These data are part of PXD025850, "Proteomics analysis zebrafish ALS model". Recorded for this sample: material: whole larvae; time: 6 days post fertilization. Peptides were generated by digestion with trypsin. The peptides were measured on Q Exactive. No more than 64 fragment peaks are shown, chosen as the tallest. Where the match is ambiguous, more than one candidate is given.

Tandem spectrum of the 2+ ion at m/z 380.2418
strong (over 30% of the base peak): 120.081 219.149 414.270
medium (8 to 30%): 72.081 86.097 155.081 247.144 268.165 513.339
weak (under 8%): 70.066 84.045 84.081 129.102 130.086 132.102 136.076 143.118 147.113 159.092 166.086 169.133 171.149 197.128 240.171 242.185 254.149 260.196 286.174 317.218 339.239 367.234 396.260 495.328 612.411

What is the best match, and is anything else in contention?
1) FVVPGLK: 99%

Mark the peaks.
y1 147.113, y2 260.196, y3 317.218, y4 414.270, y5 513.339, y6 612.411, b2 247.144, y1-H2O 129.102, y1-NH3 130.086, y2-H2O 242.185, y4-H2O 396.260, a2 219.149, int PG 155.081, int VP-CO 169.133, int VP 197.128, int VPG 254.149, int PGL 268.165, int VPGL 367.234, imm. P 70.066, imm. V 72.081, imm. K-NH3 84.081, imm. L/I 86.097, imm. F 120.081